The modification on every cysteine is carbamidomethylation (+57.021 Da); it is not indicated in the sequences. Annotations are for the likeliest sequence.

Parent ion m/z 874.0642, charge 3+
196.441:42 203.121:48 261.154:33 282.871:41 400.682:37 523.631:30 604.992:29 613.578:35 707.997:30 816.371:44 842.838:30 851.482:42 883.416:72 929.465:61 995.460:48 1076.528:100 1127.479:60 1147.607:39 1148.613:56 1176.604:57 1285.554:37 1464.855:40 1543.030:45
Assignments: 261.154 (y2) | 883.416 (y8) | 1127.479 (y10) | 1285.554 (y12) | 816.371 (b6) | 929.465 (b7) | 1076.528 (b8)
Matches:
1) LRDWNMLFVCGTDEYGTATENK 0.90
Mods: only the fixed ones
Calculated mass: 2619.1734 Da
Organism: Sparus aurata
Observed mass: 2619.171 Da
Residues the ladder does not order: L1-M6, V9-C10, G11-T12, D13-E14, Y15-E20, N21-K22

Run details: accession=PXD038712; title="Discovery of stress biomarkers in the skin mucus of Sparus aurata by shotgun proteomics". The sample analysed here came from Sparus aurata. Recorded for this sample: material: skin mucus; treatment: hypoxia. Digestion of the proteins employed trypsin. The spectra were recorded on Q Exactive.